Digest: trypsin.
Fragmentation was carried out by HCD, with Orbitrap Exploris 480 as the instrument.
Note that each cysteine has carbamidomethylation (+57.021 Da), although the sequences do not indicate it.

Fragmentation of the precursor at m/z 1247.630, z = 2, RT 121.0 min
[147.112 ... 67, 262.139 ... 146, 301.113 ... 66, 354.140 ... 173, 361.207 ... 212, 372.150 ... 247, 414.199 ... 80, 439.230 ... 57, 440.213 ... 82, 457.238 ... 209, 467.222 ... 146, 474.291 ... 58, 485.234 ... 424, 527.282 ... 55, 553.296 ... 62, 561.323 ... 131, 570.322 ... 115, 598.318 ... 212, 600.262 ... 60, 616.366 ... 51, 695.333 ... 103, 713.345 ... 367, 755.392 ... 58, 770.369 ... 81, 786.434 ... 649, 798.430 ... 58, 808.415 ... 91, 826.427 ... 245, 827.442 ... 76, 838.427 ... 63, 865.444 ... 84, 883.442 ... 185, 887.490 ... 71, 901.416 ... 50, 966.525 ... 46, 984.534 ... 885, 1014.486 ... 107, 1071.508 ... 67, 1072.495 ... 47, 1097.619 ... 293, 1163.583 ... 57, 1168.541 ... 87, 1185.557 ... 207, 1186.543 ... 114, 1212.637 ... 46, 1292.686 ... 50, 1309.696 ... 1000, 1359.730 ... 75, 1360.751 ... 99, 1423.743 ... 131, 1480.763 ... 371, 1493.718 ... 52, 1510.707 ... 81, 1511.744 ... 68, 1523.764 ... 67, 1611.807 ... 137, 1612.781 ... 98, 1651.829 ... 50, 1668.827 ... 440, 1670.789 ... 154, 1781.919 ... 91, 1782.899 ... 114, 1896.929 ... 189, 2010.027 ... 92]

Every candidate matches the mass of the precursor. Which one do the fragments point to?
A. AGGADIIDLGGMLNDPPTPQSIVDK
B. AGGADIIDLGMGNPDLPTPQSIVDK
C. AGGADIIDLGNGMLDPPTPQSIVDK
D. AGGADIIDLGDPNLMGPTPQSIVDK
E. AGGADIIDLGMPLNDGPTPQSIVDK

Option B. Matches among the b and y ions: 22 for A, 28 for B, 22 for C, 20 for D and 22 for E.

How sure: 0.99
Annotated peaks: 147.112 is y1, 262.139 is y2, 361.207 is y3, 474.291 is y4, 561.323 is y5, 786.434 is y7, 887.490 is y8, 984.534 is y9, 1097.619 is y10, 1212.637 is y11, 1309.696 is y12, 1423.743 is y13, 1480.763 is y14, 1611.807 is y15, 1668.827 is y16, 1781.919 is y17, 1896.929 is y18, 2010.027 is y19, 372.150 is b5, 485.234 is b6, 598.318 is b7, 713.345 is b8, 826.427 is b9, 883.442 is b10, 1014.486 is b11, 1071.508 is b12, 1185.557 is b13, 1510.707 is b16, 966.525 is y9-H2O, 354.140 is b5-H2O, 467.222 is b6-H2O, 695.333 is b8-H2O, 808.415 is b9-H2O, 865.444 is b10-H2O, 457.238 is a6, 570.322 is a7, 798.430 is a9, 301.113 is internal GGAD, 414.199 is internal TPQS, 440.213 is internal NPDL